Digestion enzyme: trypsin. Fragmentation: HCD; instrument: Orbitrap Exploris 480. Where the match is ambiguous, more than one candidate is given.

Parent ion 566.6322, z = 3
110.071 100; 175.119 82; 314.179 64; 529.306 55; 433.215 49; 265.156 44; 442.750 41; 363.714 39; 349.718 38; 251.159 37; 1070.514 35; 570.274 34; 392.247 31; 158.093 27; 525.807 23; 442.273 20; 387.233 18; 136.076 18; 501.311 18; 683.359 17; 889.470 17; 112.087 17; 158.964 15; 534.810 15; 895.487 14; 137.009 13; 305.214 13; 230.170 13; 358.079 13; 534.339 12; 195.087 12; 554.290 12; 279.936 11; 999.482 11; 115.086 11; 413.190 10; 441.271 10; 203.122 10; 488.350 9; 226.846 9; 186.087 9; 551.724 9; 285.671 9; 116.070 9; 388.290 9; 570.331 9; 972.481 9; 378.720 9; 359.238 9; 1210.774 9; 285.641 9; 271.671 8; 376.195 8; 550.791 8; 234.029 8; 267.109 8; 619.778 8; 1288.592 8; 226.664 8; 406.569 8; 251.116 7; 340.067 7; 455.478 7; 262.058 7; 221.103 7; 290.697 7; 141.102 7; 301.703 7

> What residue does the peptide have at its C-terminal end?
R (arginine).

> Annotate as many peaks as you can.
175.119 [y1 +R]; 376.195 [y4 +GGS]; 433.215 [y5 +G]; 570.274 [y6 +H]; 285.641 [y6^2]; 683.359 [y7 +L]; 999.482 [y10 +GQM]; 1070.514 [y11 +A]; 392.247 [b1 +[TMTpro]-S]; 529.306 [b2 +H]; 265.156 [b2^2]; 378.720 [b5^2 +VAG]; 442.750 [b6^2 +Q]; 158.093 [y1-NH3]; 501.311 [a2]; 186.087 [int. GQ]; 195.087 [int. HG]; 110.071 [imm(H)]; 112.087 [imm(R-NH3)]; 305.214 [tag ion]

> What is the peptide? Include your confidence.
{"[TMTpro]-SHVAGQMLHGGGSR": 0.99}